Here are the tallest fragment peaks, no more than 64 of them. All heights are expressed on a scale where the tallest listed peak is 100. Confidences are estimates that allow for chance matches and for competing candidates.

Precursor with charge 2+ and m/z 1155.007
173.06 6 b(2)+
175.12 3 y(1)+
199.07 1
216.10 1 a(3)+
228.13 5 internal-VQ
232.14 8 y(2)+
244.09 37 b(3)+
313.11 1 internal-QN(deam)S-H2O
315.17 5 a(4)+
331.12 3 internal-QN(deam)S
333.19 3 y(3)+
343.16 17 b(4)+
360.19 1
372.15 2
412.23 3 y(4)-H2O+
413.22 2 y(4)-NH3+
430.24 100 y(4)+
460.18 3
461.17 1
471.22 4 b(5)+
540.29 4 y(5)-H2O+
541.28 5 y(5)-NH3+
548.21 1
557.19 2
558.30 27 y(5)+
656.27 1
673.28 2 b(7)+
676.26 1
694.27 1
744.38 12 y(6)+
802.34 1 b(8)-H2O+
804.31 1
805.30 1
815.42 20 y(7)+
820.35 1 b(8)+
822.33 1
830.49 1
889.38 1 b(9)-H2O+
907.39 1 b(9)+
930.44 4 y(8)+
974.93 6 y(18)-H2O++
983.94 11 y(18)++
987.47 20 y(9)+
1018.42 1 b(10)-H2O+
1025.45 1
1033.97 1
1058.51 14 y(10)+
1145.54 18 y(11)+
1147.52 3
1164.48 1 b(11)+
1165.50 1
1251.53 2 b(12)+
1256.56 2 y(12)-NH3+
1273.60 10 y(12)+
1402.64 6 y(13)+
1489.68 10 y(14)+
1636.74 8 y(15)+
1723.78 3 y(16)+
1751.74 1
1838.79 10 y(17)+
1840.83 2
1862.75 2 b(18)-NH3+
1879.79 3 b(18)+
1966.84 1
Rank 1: DGAVQN(deam)SFSEQSAGDAWQPTGR
Match confidence: high
Calculated monoisotopic mass: 2307.9992 Da
Matched intensity: 93%
Cleavages seen: 20 of 21
Organism: Homo sapiens
Observed mass: 2307.999 Da
Order taken from the database: D1-G2

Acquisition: Organism of origin: Homo sapiens. Digestion: trypsin. Note that fragmentation was by HCD.